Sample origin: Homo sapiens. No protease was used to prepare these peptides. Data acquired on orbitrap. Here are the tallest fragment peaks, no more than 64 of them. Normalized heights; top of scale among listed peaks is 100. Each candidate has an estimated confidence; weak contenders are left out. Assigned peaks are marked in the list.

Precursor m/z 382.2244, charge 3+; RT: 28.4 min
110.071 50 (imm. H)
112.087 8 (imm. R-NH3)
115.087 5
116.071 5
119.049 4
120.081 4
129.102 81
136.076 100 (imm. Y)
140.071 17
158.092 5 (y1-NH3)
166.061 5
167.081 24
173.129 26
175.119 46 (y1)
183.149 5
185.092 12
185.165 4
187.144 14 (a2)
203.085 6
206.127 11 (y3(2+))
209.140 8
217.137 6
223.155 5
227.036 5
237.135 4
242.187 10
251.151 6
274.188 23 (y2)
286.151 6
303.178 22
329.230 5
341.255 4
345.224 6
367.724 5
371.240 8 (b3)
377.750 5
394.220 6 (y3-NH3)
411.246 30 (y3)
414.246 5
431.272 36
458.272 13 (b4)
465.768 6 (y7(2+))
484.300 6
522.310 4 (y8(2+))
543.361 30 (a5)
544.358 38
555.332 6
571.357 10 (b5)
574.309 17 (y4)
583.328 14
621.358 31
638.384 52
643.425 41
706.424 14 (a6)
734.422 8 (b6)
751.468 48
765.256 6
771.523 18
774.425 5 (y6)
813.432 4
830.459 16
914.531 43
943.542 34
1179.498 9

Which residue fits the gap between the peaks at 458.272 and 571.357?
A gap of 113.085 fits leucine or isoleucine (L/I), residue mass 113.084.

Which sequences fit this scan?
TIRSIYHVR (high)
Another precursor seems to contribute: ETYLHRIGR [z=3] - y3 345.224, y5 638.384, y6 751.468, y7 914.531